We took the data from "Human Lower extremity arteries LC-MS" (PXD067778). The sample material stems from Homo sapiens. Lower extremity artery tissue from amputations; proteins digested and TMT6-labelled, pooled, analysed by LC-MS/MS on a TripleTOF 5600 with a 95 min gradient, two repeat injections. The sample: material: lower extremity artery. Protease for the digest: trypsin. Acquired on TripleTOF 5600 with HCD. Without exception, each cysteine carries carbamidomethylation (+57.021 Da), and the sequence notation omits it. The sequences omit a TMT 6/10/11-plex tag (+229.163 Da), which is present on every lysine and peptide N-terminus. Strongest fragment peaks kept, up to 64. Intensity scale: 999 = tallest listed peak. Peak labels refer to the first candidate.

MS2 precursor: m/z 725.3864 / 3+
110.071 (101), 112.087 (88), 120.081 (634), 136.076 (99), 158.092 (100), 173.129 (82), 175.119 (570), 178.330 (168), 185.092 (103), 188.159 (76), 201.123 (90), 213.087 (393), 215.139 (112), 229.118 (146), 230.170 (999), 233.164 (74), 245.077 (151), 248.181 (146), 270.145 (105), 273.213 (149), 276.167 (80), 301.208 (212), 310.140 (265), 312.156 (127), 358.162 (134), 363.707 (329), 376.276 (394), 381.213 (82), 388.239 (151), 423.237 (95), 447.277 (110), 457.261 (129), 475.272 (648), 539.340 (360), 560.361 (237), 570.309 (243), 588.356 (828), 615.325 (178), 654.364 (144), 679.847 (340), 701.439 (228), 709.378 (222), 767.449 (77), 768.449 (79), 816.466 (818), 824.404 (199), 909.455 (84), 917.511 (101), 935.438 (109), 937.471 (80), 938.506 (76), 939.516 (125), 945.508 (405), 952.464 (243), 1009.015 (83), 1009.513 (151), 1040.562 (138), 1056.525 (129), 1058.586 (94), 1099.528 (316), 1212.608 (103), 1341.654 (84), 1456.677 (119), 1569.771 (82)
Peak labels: 175.12: y1 +R, 276.17: y2 +T, 423.24: y3 +F, 570.31: y4 +F, 363.71: y5++ +R, 615.33: y9++, 679.85: y10++ +E, 937.47: y15++, 301.21: b1 +A, 388.24: b2 +S, 475.27: b3 +S, 588.36: b4 +I, 701.44: b5 +I, 816.47: b6 +D, 945.51: b7 +E, 1058.59: b8 +L, 158.09: y1-NH3, 709.38: y5-NH3, 824.40: y6-NH3, 952.46: y7-NH3, 1099.53: y8-NH3, 1212.61: y9-NH3, 1341.65: y10-NH3, 1456.68: y11-NH3, 1569.77: y12-NH3, 457.26: b3-H2O, 273.21: a1, 447.28: a3, 560.36: a4, 917.51: a7, 173.13: SI-CO internal, 201.12: SI internal, 229.12: ID internal, 245.08: DE internal, 358.16: IDE internal, 112.09: imm R-NH3, 120.08: imm F, 230.17: tag ion
Putative peptide: ASSIIDELFQDRFFTR (prob. 99%)
Mods: only the fixed ones
Calculated mass: 2173.1371 Da
Source protein: Clusterin (CLU, P10909)
Position in protein: 183-198
Precursor neutral mass: 2173.137 Da
Residues the ladder does not order: F9-D11